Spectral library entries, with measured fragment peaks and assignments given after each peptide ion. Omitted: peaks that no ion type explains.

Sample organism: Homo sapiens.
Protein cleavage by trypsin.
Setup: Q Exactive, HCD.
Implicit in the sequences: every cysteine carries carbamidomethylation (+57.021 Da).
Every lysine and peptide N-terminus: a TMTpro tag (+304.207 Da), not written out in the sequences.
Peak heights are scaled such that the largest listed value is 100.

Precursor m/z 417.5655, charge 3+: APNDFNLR
<pre>
112.0871 [3] [R-NH3 immonium];
120.0808 [46] [F immonium];
158.0922 [7] [y1-NH3];
175.1188 [26] [y1];
200.1391 [8] [NL-CO internal];
212.1027 [9] [PN internal];
228.1341 [3] [NL internal];
230.0770 [1] [ND internal];
235.1074 [6] [DF-CO internal];
262.1183 [3] [FN internal];
263.1022 [2] [DF internal];
271.1760 [5] [y2-NH3];
288.2025 [10] [y2];
305.2137 [26] [whole tag];
327.1292 [4] [PND internal];
348.2561 [32] [a1];
376.2510 [100] [b1];
377.1449 [2] [NDF internal];
385.2189 [9] [y3-NH3];
402.2455 [24] [y3];
532.2874 [1] [y4-NH3];
549.3137 [17] [y4];
587.3461 [4] [b3];
664.3406 [9] [y5];
685.3466 [3] [b4-NH3];
702.3736 [4] [b4];
761.3571 [4] [y6-NH3];
778.3834 [5] [y6]
</pre>
Chance of being right: 0.99

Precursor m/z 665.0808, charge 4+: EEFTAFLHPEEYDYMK
<pre>
102.0550 [3] [E immonium];
104.0529 [23] [M immonium];
110.0713 [42] [H immonium];
120.0806 [33] [F immonium];
136.0753 [100] [Y immonium];
199.1071 [7] [PE-CO internal];
219.1122 [7] [AF internal];
223.1547 [2] [LH-CO internal];
227.1019 [13] [PE internal];
235.1181 [5] [HP internal];
251.1019 [4] [YD-CO internal];
251.1495 [2] [LH internal];
279.0968 [3] [YD internal];
291.6826 [2] [y2++];
305.2133 [9] [whole tag];
356.1441 [14] [PEE internal];
398.2181 [3] [FLH internal];
434.2560 [10] [b1];
451.3185 [85] [y1];
519.2081 [2] [PEEY internal];
535.3032 [2] [a2];
563.2979 [15] [b2];
582.3589 [28] [y2];
634.2336 [13] [PEEYD internal];
640.3336 [4] [b8++];
682.3711 [3] [a3];
710.3658 [9] [b3];
745.4212 [3] [y3];
753.3811 [3] [b10++];
793.4039 [5] [b4-H2O];
811.4133 [7] [b4];
817.9019 [5] [b11++];
864.4392 [3] [b5-H2O];
882.4502 [18] [b5];
956.9469 [6] [b13++];
1001.5237 [4] [a6];
1029.5183 [19] [b6];
1142.6024 [15] [b7];
1279.6606 [3] [b8]
</pre>
Chance of being right: 0.99